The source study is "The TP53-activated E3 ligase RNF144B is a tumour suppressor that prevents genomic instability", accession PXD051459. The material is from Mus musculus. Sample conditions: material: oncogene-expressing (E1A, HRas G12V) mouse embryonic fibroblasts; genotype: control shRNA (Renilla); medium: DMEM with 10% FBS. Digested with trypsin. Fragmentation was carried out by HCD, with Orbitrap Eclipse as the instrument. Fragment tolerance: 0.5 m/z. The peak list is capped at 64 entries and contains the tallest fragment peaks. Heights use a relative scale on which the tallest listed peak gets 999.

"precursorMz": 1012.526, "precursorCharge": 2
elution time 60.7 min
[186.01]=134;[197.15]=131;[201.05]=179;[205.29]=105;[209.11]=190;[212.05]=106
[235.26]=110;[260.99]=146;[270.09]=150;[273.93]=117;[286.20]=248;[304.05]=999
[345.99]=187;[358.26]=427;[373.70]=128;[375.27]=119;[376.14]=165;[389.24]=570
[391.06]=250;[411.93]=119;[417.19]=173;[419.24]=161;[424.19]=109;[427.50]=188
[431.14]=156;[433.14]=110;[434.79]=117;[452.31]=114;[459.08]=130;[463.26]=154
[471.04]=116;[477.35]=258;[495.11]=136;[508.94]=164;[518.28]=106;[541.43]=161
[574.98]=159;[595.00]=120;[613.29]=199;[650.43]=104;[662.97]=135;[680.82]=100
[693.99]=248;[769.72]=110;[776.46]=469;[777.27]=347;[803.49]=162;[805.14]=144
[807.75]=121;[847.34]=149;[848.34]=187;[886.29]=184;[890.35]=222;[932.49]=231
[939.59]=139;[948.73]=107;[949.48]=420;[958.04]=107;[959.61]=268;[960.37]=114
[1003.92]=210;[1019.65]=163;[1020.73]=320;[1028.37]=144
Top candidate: TSDIFGSPVTATAPLAHPNK
Estimated confidence: secure
Modifications: none
Share of listed intensity explained: 33%
Organism: Mus musculus
Observed mass: 2023.037 Da
Fragment annotation: y2 260.99 | b3-H2O 286.20 | b3 304.05 | y3 358.26 | a4 389.24 | b4 417.19 | y4-H2O 477.35 | y4 495.11 | y7 776.46 | y8 847.34 | b9-H2O 886.29 | y9 948.73 | y10 1019.65